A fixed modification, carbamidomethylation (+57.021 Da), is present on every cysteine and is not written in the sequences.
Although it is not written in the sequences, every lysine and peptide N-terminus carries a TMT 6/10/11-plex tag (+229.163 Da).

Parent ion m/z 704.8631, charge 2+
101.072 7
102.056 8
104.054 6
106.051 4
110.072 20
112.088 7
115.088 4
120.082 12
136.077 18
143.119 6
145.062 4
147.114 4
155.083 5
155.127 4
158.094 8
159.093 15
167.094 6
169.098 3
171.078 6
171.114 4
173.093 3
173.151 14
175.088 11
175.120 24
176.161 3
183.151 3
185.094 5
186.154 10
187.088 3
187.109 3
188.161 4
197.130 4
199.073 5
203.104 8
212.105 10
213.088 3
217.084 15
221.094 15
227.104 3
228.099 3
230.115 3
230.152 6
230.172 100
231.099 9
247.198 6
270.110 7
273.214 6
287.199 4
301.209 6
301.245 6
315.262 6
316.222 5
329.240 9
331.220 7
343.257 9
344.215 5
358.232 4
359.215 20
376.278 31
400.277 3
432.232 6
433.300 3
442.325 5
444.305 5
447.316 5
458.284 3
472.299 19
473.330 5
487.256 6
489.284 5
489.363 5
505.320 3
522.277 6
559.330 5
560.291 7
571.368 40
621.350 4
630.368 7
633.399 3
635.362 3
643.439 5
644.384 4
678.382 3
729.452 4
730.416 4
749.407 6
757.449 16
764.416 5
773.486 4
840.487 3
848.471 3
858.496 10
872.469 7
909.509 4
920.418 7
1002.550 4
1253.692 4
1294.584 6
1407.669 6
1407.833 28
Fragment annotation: 106.051: y1+ +S | 359.215: b1+ +E | 472.299: b2+ +I | 571.368: b3+ +V | 757.449: b4+ +W | 858.496: b5+ +T | 1002.550: b7+ +SG | 217.084: y2-H2O+ | 840.487: b5-H2O+ | 331.220: a1+ | 444.305: a2+ | 729.452: a4+ | 102.056: immonium E | 159.093: immonium W | 230.172: intact tag
Assignment: EIVWTSGATES (0.99)
Elemental formula: C59[13C]4H98N13[15N]O22 | Mass error: +2.3 ppm | Share of listed intensity explained: 32% | Backbone bonds with an ion: 7 of 10 | Protein: Cysteine desulfurase IscS (iscS, Q0KCH2) | Organism: Cupriavidus necator | Stretches of unproven order: S6-G7, A8-E10

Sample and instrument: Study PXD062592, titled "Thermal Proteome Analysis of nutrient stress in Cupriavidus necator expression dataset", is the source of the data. Biological source: Cupriavidus necator H16. Recorded for this sample: strain: H16; material: cells. The sample was digested using trypsin. For these measurements the instrument was Q Exactive. Where isotope peaks gave a fragment's charge, it was converted to its singly charged m/z.